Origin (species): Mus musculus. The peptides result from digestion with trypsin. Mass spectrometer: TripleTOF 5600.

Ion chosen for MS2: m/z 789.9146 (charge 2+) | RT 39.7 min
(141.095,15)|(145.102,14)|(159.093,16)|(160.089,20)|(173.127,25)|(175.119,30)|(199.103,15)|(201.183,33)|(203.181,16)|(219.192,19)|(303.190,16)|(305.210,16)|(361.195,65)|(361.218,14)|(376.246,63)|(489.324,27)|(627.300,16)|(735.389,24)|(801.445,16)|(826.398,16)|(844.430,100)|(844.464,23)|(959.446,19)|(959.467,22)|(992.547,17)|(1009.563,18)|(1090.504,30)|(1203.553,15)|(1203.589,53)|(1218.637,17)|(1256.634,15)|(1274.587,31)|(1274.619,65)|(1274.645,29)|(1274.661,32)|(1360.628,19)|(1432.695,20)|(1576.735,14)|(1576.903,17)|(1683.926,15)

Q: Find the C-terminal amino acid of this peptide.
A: Arginine [R].

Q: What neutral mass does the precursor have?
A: It comes to 1577.815 Da, via (m/z − 1.00728) × 2.

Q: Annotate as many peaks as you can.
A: {"159.093": "immonium W", "175.119": "y1+", "361.195": "y2+", "376.246": "b1+", "489.324": "b2+", "627.300": "y5-NH3+", "735.389": "b4+", "844.430": "y7+", "959.467": "y8+", "992.547": "b7+", "1090.504": "y9+", "1203.589": "y10+", "1218.637": "b9+"}

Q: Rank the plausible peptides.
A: {"(+304.21)-ALMDSLGPEWR": "confident"}

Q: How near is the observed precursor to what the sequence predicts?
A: Theory gives m/z 789.9162; the error is then -2.0 ppm.